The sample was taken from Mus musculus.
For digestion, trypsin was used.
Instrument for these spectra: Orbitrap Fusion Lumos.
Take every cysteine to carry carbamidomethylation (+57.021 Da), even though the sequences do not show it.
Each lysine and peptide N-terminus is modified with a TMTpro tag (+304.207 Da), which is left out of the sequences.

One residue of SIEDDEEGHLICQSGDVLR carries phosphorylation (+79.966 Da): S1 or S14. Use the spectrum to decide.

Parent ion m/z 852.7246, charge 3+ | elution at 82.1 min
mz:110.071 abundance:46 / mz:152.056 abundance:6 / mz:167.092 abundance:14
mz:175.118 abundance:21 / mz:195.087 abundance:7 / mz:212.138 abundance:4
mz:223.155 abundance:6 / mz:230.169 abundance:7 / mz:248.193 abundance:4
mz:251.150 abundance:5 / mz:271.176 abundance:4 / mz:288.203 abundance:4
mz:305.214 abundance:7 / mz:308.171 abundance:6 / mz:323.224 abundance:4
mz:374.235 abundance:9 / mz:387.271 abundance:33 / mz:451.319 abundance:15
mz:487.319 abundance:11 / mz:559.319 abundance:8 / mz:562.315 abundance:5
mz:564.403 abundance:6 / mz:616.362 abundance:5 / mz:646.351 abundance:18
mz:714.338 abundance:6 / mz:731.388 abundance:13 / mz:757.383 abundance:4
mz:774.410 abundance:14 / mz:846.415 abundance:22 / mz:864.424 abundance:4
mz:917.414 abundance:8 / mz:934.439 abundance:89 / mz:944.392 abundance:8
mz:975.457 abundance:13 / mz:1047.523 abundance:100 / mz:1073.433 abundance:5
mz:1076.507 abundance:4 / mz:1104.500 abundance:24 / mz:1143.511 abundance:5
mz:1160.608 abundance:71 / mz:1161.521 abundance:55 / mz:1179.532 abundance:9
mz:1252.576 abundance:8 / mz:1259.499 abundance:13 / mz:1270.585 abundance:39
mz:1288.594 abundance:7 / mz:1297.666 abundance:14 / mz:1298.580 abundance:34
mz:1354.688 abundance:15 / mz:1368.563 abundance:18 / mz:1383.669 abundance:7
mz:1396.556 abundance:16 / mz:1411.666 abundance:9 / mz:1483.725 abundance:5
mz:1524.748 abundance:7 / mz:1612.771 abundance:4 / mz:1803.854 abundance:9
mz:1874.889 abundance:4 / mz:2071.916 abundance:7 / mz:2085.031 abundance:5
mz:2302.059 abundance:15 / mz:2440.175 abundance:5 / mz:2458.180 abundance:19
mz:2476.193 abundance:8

When tested against y8 at 934.439, y9 at 1047.523 and y10 at 1160.608, the placement at S1 holds and the placement at S14 does not. The modified site is S1, giving S(ph)IEDDEEGHLICQSGDVLR.

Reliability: 0.99
What each peak is: [(175.118, "y1"), (288.203, "y2"), (387.271, "y3"), (559.319, "y5"), (646.351, "y6"), (774.410, "y7"), (934.439, "y8"), (1047.523, "y9"), (1160.608, "y10"), (1297.666, "y11"), (1354.688, "y12"), (1483.725, "y13"), (1612.771, "y14"), (714.338, "b3"), (944.392, "b5"), (1073.433, "b6"), (1259.499, "b8"), (1396.556, "b9"), (271.176, "y2-NH3"), (757.383, "y7-NH3"), (917.414, "y8-NH3"), (487.319, "b2-H3PO4"), (616.362, "b3-H3PO4"), (731.388, "b4-H3PO4"), (846.415, "b5-H3PO4"), (975.457, "b6-H3PO4"), (1104.500, "b7-H3PO4"), (1161.521, "b8-H3PO4"), (1298.580, "b9-H3PO4"), (1411.666, "b10-H3PO4"), (1524.748, "b11-H3PO4"), (2071.916, "b16-H3PO4"), (1368.563, "a9"), (167.092, "GH-CO internal"), (195.087, "GH internal"), (223.155, "HL-CO internal"), (251.150, "HL internal"), (308.171, "GHL internal"), (110.071, "immonium H"), (305.214, "tag ion")]